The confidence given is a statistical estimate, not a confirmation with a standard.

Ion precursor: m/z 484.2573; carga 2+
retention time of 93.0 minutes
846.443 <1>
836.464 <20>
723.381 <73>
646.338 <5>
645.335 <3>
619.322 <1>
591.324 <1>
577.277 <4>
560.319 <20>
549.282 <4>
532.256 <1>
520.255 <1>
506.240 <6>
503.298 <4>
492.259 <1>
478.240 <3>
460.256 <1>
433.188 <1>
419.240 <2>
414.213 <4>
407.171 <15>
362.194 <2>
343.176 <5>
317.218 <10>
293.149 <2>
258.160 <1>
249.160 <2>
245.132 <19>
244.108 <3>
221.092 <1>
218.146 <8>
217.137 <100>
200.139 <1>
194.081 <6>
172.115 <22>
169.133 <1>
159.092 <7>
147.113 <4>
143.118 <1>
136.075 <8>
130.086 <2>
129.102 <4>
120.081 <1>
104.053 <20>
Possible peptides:
  MLYGWVAK - 99%
Modifications: none | Calculated mass: 966.4997 Da | Stretches of unproven order: V6-A7
Ion assignments:
ion	m/z
y1 +K	147.11
y3 +VA	317.22
y4 +W	503.30
y5 +G	560.32
y6 +Y	723.38
y6(2+)	362.19
y7 +L	836.46
b2 +ML	245.13
y1-18	129.10
y1-17	130.09
y2-18	200.14
a2	217.14
YG internal	221.09
GW internal	244.11
GWV internal	343.18
YGW internal	407.17
GWVA internal	414.21
YGWV internal	506.24
LYGW internal	520.26
imm M	104.05
imm Y	136.08
imm W	159.09

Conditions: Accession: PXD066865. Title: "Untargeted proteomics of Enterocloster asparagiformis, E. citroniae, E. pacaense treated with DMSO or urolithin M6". Experimental condition: material: cell lysate; treatment: vehicle (DMSO); time: 4 h. Enzymatic digestion was performed using trypsin. Data were collected on Orbitrap Fusion.